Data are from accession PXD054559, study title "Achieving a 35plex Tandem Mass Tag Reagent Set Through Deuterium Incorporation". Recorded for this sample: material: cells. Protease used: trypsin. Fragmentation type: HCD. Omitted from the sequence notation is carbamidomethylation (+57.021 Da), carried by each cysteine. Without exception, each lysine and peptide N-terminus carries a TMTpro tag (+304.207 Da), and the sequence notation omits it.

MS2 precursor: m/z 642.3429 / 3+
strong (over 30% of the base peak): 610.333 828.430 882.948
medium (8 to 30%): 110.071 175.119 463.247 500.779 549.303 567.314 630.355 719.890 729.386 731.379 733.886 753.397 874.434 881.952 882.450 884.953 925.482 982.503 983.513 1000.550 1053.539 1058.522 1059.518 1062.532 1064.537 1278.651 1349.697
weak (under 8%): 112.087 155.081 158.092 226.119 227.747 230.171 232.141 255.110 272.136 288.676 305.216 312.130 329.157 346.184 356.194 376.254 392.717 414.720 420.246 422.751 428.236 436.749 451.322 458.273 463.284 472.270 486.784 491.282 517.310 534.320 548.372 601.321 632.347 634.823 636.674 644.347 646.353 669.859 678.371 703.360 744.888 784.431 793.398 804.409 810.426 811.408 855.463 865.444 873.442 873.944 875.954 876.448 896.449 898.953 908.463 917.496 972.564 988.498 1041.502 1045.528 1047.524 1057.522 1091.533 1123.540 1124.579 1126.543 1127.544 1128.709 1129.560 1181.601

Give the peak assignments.
175.119  y1 +R
346.184  y3 +GN
644.347  y6 +GQI
731.379  y7 +S
828.430  y8 +P
414.720  y8++
925.482  y9 +P
463.247  y9++
982.503  y10 +G
1053.539  y11 +A
1124.579  y12 +A
1181.601  y13 +G
1278.651  y14 +P
1349.697  y15 +A
753.397  y16++ +R
420.246  b1 +D
288.676  b2++ +R
436.749  b6++
472.270  b7++ +A
1000.550  b8 +G
500.779  b8++
549.303  b9++ +P
669.859  b12++ +PSG
733.886  b13++ +Q
875.954  b16++ +IGN
158.092  y1-NH3
272.136  y2-NH3
329.157  y3-NH3
810.426  y8-H2O
811.408  y8-NH3
908.463  y9-NH3
744.888  y16-NH3++
630.355  b3-NH3
784.431  b5-NH3
392.717  b5-NH3++
855.463  b6-NH3
428.236  b6-NH3++
983.513  b8-NH3
632.347  b11-H2O++
636.674  precursor-NH3+++
155.081  internal-PG
226.119  internal-APG
356.194  internal-GQIG
112.087  Imm-R-NH3
305.216  whole tag
876.448  b16++ isotope

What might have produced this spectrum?
DRAPGAAGPPSGQIGNR, 0.90

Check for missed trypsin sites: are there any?
1 found, after R2.

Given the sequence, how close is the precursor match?
Compared with the calculated m/z (642.3473), the error amounts to -6.8 ppm.

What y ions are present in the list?
y1, y3, y6, y7, y8, y9, y10, y11, y12, y13, y14, y15 and y16.

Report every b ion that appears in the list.
b1, b2, b6, b7, b8, b9, b12, b13 and b16.